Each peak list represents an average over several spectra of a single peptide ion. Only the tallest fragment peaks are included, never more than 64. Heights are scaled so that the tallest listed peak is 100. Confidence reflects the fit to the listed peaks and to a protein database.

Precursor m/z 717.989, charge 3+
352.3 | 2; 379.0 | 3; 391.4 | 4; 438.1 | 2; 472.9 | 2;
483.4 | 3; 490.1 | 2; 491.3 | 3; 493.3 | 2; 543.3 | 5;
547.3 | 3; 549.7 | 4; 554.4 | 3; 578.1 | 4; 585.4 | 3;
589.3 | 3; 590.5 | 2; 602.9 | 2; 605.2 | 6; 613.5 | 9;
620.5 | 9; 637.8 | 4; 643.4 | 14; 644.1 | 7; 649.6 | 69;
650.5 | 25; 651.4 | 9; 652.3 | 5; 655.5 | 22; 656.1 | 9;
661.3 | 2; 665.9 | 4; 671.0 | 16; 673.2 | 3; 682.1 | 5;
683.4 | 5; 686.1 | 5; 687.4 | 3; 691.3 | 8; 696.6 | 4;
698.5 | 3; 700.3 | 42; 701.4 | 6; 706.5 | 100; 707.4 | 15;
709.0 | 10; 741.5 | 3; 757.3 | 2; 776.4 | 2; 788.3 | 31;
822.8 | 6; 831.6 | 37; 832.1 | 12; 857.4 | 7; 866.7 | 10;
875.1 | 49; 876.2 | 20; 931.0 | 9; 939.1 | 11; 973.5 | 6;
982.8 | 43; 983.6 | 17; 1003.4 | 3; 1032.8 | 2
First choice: STSQSSYADQNQVHLDSER, probability 0.99
Explained intensity: 53%
Backbone bonds with an ion: 10 of 18
Protein: GTPase-activating protein gyp10 (gyp10, O94661)
Position in protein: 63-81
Protein's organism: Schizosaccharomyces pombe
Order not shown by the fragments: S1-T2, Q10-N11, V13-R19
Fragment annotation: y10^2+ (613.5), y11^2+ (671.0), y12^2+ (706.5), y13^2+ (788.3), y14^2+ (831.6), y15^2+ (875.1), y16^2+ (939.1), y17^2+ (982.8), y17^3+ (655.5), b5 (491.3), b7 (741.5), b11^2+ (585.4), b12^2+ (649.6)

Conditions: Biological source: Schizosaccharomyces pombe. The data were collected using CID fragmentation. Fragments were measured at unit resolution, so match them within 0.5 m/z.